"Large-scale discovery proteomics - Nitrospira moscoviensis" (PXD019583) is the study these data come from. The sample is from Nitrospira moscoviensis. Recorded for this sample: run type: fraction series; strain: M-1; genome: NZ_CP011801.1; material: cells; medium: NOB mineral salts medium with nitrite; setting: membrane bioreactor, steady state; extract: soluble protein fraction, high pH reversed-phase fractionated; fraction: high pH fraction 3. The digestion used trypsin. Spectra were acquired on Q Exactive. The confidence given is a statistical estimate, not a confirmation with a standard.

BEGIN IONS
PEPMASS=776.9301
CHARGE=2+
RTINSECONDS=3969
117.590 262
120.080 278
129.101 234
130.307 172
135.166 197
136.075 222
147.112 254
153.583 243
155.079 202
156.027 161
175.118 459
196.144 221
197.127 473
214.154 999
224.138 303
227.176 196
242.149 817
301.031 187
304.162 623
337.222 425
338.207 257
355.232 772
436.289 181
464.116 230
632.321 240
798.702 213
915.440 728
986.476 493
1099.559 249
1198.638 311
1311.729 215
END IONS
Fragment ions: y1 +K at 147.11, y5 at 632.32, y8 +GPE at 915.44, y9 +A at 986.48, y10 +L at 1099.56, y11 +V at 1198.64, b2 +QL at 242.15, b3 +I at 355.23, y1-18 at 129.10, b2-18 at 224.14, b3-18 at 337.22, b3-17 at 338.21, b4-18 at 436.29, a2 at 214.15, internal GP at 155.08, internal LI at 227.18
Hits: {"QLIVLAGPEEDQLK": "99%"}
Precursor mass error: -3.3 ppm
Explained intensity: 62%
Bonds covered: 7 of 13
From protein: Bifunctional IPC transferase and DIPP synthase (NITMOv2_0605, A0A0K2G7U2)
Organism: Nitrospira moscoviensis
Precursor neutral mass: 1551.846 Da